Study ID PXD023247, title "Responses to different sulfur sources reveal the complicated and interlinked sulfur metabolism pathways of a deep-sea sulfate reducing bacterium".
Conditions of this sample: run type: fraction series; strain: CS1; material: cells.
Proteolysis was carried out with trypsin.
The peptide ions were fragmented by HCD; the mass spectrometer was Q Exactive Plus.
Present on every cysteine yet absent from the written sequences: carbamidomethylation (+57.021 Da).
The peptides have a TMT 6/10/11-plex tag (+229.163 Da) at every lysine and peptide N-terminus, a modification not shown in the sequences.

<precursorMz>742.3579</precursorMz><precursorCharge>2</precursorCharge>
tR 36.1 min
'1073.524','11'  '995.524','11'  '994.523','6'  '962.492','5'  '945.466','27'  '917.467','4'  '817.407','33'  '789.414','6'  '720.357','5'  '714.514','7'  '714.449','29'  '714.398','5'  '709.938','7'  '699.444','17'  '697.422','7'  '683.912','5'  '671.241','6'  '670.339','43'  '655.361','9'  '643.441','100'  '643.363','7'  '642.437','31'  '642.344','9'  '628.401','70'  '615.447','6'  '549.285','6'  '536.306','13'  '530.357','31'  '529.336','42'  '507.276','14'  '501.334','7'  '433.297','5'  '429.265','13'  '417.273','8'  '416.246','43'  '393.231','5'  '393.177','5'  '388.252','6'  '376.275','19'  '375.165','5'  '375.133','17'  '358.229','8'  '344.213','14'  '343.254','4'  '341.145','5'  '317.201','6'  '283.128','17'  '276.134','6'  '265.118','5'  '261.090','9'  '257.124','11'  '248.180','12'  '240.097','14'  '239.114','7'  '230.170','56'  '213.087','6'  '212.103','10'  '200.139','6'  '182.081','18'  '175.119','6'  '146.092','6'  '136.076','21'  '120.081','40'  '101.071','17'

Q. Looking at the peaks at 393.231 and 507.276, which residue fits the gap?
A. With a residue mass of 114.043, asparagine (N) matches the gap of 114.045.

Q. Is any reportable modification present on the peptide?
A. Modifications to report: none.

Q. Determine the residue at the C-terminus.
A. Tyrosine [Y].

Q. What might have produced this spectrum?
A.
1. YNYFQQQTY (very strong)

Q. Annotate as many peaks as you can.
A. intact tag (230.170) | b3 (670.339) | F immonium (120.081) | b4 (817.407) | b5 (945.466) | Y immonium (136.076) | y1 (182.081) | Q immonium (101.071) | y2 (283.128) | b2 (507.276) | b6 (1073.524) | a3 (642.344) | a4 (789.414) | y3-H2O (393.177) | b1 (393.231) | y2-H2O (265.118) | a5 (917.467)

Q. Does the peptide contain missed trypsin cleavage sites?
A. None were missed.

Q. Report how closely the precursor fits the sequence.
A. The m/z calculates to 742.3564, so the error is +2.0 ppm.

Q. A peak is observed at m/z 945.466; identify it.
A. The m/z 945.466 peak is b5, meaning the first 5 residues (YNYFQ), charge 1+.

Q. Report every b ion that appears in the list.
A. b1, b2, b3, b4, b5 and b6.